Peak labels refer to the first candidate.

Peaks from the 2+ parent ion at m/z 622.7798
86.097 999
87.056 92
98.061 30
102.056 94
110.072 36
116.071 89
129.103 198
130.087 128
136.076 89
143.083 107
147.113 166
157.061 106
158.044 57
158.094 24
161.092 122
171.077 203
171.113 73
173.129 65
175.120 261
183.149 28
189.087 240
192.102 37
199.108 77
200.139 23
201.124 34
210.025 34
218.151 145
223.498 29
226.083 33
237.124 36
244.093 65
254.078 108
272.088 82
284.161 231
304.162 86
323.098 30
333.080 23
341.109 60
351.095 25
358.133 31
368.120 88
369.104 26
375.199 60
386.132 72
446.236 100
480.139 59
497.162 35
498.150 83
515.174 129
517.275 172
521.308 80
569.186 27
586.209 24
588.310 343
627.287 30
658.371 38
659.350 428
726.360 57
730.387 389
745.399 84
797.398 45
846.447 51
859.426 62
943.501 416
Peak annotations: 175.120 = y1 +R | 304.162 = y2 +E | 375.199 = y3 +A | 446.236 = y4 +A | 517.275 = y5 +A | 588.310 = y6 +A | 659.350 = y7 +A | 730.387 = y8 +A | 859.426 = y9 +E | 158.044 = b1 +(fo)-E | 272.088 = b2 +N | 386.132 = b3 +N | 515.174 = b4 +E | 586.209 = b5 +A | 158.094 = y1-NH3 | 254.078 = b2-H2O | 368.120 = b3-H2O | 369.104 = b3-NH3 | 497.162 = b4-H2O | 498.150 = b4-NH3 | 569.186 = b5-NH3 | 244.093 = a2 | 358.133 = a3 | 87.056 = imm N | 102.056 = imm E
Candidates, best first:
  (fo)-ENNEAAAAAAER (0.80)
  another sequence or form (0.20)

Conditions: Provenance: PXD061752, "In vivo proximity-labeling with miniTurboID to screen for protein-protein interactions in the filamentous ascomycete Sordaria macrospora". The biological source of the sample is Sordaria macrospora. Sample details: material: mycelium, biotin affinity-enriched proteins; medium: Biomalt maize medium. Digestion protease: trypsin. Acquisition was done on Q Exactive HF. Where isotope peaks gave a fragment's charge, it was converted to its singly charged m/z.